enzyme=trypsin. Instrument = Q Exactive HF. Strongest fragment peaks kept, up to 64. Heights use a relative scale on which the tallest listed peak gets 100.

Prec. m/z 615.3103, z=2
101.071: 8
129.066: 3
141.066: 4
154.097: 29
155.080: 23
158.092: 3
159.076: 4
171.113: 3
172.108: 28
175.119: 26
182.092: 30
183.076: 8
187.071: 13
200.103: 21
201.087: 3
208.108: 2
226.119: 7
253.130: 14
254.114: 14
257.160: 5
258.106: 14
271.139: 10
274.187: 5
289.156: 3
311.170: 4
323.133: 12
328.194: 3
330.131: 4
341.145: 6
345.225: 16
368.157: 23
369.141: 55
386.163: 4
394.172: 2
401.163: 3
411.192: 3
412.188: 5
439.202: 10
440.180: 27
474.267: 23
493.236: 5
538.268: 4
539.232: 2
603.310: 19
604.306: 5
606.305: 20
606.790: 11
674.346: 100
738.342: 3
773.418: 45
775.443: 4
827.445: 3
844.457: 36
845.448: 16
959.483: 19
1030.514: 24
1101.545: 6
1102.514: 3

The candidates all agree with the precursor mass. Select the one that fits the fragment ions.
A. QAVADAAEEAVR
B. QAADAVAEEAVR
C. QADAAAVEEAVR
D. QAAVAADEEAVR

Choose B, QAADAVAEEAVR.

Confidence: near certain, 99%
Marked peaks: 175.119 -> y1 | 274.187 -> y2 | 345.225 -> y3 | 474.267 -> y4 | 603.310 -> y5 | 674.346 -> y6 | 773.418 -> y7 | 844.457 -> y8 | 959.483 -> y9 | 1030.514 -> y10 | 1101.545 -> y11 | 200.103 -> b2 | 271.139 -> b3 | 386.163 -> b4 | 158.092 -> y1-NH3 | 257.160 -> y2-NH3 | 328.194 -> y3-NH3 | 182.092 -> b2-H2O | 183.076 -> b2-NH3 | 253.130 -> b3-H2O | 254.114 -> b3-NH3 | 368.157 -> b4-H2O | 369.141 -> b4-NH3 | 440.180 -> b5-NH3 | 538.268 -> b6-H2O | 738.342 -> b8-H2O | 101.071 -> a1 | 172.108 -> a2 | 606.305 -> prec-H2O++ | 606.790 -> prec-NH3++ | 159.076 -> internal AD-CO | 171.113 -> internal AV | 187.071 -> internal AD | 201.087 -> internal AE | 258.106 -> internal AAD | 330.131 -> internal AEE